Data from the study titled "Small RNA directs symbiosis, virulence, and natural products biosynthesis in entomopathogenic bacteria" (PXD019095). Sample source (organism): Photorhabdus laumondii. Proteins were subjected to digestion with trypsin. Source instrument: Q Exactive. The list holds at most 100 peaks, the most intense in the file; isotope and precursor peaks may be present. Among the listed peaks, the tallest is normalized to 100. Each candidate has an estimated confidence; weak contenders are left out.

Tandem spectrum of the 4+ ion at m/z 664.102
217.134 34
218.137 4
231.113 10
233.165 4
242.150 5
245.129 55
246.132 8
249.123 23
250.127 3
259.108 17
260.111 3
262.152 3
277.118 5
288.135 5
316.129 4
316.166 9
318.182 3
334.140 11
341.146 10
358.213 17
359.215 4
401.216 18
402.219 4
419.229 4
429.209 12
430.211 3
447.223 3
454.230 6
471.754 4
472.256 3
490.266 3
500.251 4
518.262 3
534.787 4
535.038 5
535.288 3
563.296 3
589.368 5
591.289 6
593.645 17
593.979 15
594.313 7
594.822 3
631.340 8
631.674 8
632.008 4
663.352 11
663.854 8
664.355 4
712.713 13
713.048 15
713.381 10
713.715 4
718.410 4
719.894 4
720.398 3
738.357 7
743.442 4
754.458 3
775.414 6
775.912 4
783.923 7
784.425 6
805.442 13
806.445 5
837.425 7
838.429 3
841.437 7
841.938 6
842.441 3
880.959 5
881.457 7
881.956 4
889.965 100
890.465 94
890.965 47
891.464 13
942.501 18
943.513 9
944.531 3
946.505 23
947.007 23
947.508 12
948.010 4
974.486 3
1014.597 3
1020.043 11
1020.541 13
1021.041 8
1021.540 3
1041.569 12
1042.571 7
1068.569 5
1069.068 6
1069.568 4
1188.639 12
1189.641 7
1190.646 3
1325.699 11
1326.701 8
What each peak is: 889.97 is y15^2 | 890.47 is y15^2 M+1 | 245.13 is int(PF) | 890.97 is y15^2 M+2 | 217.13 is int(PF-CO) | 249.12 is a2 | 947.01 is y16^2 M+1 | 946.51 is y16^2 | 942.50 is y8 | 593.65 is y15^3 | 358.21 is y3-NH3 | 259.11 is b2-H2O | 593.98 is y15^3 M+1 | 713.05 is y18^3 M+1 | 1020.54 is y17^2 M+1 | 891.46 is y15^2 M+3 | 805.44 is y7 | 712.71 is y18^3 | 947.51 is y16^2 M+2 | 1041.57 is y9 | 1188.64 is y10 | 1020.04 is y17^2 | 1325.70 is y11 | 334.14 is b3 | 341.15 is int(PDQ) | 713.38 is y18^3 M+2 | 943.51 is y8 M+1 | 316.17 is int(APF) | 246.13 is int(PF) M+1 | 1021.04 is y17^2 M+2 | 631.34 is y16^3 | 631.67 is y16^3 M+1 | 1326.70 is y11 M+1 | 841.44 is y14^2 | 594.31 is y15^3 M+2 | 1189.64 is y10 M+1 | 783.92 is y13^2 | 738.36 is int(PDQIHF) | 881.46 is y15-NH3^2 | 1042.57 is y9 M+1 | 841.94 is y14^2 M+1 | 784.43 is y13^2 M+1 | 775.41 is y13-NH3^2 | 1069.07 is y18^2 M+1 | 591.29 is int(PDQIH) | 454.23 is int(LPDQ) | 806.45 is y7 M+1 | 242.15 is int(QI) | 589.37 is y5 | 1068.57 is y18^2 | 277.12 is b2 | 880.96 is y15-H2O^2 | 419.23 is a4 | 948.01 is y16^2 M+3 | 316.13 is b3-H2O | 471.75 is y8^2 | 718.41 is y6 | 218.14 is int(PF-CO) M+1 | 1069.57 is y18^2 M+2 | 775.91 is y13-NH3^2 M+1 | 500.25 is b5-H2O | 632.01 is y16^3 M+2 | 719.89 is y12^2 | 359.22 is y3-NH3 M+1 | 713.72 is y18^3 M+3 | 881.96 is y15-NH3^2 M+1 | 518.26 is b5 | 318.18 is int(FGL) | 490.27 is a5 | 720.40 is y12^2 M+1 | 472.26 is y8^2 M+1 | 842.44 is y14^2 M+2 | 1021.54 is y17^2 M+3 | 250.13 is a2 M+1 | 944.53 is y8 M+2 | 1190.65 is y10 M+2 | 447.22 is b4 | 260.11 is b2-H2O M+1 | 594.82 is y10^2 | 262.15 is y2
Putative peptide: EFGLAPFLPDQIHFVHSETLLSR
Certainty: 99%
Modifications: none
Monoisotopic mass: 2652.3700 Da
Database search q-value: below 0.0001
Species: Photorhabdus laumondii
Precursor neutral mass: 2652.379 Da
Residues the ladder does not order: E1-F2, T19-L21, S22-R23